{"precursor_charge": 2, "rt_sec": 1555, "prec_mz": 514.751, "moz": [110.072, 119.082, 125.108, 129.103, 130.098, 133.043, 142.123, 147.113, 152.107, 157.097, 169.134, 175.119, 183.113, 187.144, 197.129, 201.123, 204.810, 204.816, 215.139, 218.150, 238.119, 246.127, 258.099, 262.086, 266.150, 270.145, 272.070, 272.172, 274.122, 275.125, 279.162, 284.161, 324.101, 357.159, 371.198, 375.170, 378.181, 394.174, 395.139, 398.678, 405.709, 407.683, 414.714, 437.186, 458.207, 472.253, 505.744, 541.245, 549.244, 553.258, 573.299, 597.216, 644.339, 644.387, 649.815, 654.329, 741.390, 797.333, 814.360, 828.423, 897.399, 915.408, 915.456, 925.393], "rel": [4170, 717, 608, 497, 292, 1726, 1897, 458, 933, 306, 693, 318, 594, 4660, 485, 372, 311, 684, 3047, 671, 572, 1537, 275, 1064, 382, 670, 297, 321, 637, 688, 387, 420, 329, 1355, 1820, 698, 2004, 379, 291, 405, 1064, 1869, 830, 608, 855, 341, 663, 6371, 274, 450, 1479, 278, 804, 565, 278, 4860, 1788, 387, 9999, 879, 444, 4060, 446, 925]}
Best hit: LTC(+57.02)IYC(+57.02)AK [high]
PTMs: carbamidomethylation on C3 and carbamidomethylation on C6
Calculated mass: 1027.4831 Da
Bond coverage: 7 of 7
Protein: Zinc finger and BTB domain-containing protein 37 (ZBTB37, Q5TC79)
Organism: Homo sapiens
Neutral mass: 1027.487 Da
Residues whose order the peaks leave open: none
Marked peaks:
m/z 147.113: y1
m/z 218.150: y2
m/z 378.181: y3
m/z 541.245: y4
m/z 654.329: y5
m/z 814.360: y6
m/z 407.683: y6++
m/z 915.408: y7
m/z 458.207: y7++
m/z 215.139: b2
m/z 375.170: b3
m/z 129.103: y1-H2O
m/z 201.123: y2-NH3
m/z 797.333: y6-NH3
m/z 897.399: y7-H2O
m/z 197.129: b2-H2O
m/z 357.159: b3-H2O
m/z 187.144: a2
m/z 505.744: p-H2O++
m/z 246.127: internal C(+57.02)I-CO
m/z 262.086: internal TC(+57.02)
m/z 274.122: internal C(+57.02)I
m/z 324.101: internal YC(+57.02)
m/z 395.139: internal YC(+57.02)A
m/z 437.186: internal C(+57.02)IY
m/z 597.216: internal C(+57.02)IYC(+57.02)
m/z 133.043: Imm-C(cam)

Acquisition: The sample was prepared from Homo sapiens. Sample details: strain: U2OS; material: cells; method: Q Exactive HF; fraction: F3. Cleaved with trypsin. Fragmentation: HCD.